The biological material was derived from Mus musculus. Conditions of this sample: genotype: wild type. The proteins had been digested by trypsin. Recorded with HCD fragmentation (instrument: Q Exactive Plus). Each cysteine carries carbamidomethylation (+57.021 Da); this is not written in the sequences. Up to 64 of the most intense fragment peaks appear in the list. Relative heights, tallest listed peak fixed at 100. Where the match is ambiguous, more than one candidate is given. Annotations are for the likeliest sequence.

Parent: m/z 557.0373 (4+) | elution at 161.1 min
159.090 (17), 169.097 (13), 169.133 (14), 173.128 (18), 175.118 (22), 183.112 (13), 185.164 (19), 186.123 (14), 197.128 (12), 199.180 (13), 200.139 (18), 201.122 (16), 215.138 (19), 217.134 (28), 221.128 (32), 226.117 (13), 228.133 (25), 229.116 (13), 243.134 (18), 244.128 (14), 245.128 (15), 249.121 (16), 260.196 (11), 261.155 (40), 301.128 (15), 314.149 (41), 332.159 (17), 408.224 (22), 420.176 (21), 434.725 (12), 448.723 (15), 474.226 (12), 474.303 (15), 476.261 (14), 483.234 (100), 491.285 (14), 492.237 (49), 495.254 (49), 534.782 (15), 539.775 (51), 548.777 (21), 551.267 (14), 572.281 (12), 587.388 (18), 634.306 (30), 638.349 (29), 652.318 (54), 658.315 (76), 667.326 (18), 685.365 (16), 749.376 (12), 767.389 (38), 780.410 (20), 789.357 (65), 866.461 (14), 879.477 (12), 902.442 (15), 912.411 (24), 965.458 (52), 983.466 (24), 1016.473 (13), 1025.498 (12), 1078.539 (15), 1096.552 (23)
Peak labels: 261.155 [y2 +NK], 408.224 [y3 +F], 495.254 [y4 +S], 658.315 [y5 +Y], 789.357 [y6 +M], 902.442 [y7 +I], 1016.473 [y8 +N], 301.128 [b2 +HY], 551.267 [b4 +HL], 652.318 [b5 +T], 749.376 [b6 +P], 448.723 [b7++ +F], 983.466 [b8 +S], 492.237 [b8++], 1096.552 [b9 +I], 548.777 [b9++], 244.128 [y2-NH3], 420.176 [b3-H2O], 634.306 [b5-H2O], 965.458 [b8-H2O], 483.234 [b8-H2O++], 1078.539 [b9-H2O], 539.775 [b9-H2O++], 173.128 [SI-CO internal], 183.112 [SI-H2O internal], 197.128 [LT-H2O internal], 200.139 [IN-CO internal], 201.122 [SI internal], 215.138 [LT internal], 217.134 [PF-CO internal], 228.133 [IN internal], 245.128 [PF internal], 314.149 [PFS-H2O internal], 332.159 [PFS internal]
Top candidate: HYHLTPFSIINIMYSFNK [0.99]
Mods: none
Monoisotopic mass: 2224.1139 Da
Error: +2.8 ppm
Explained intensity: 67%
Cleavages seen: 14 of 17
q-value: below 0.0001
Measured neutral mass: 2224.120 Da
Order not fixed by the main ion series: H1-Y2, H3-L4, N17-K18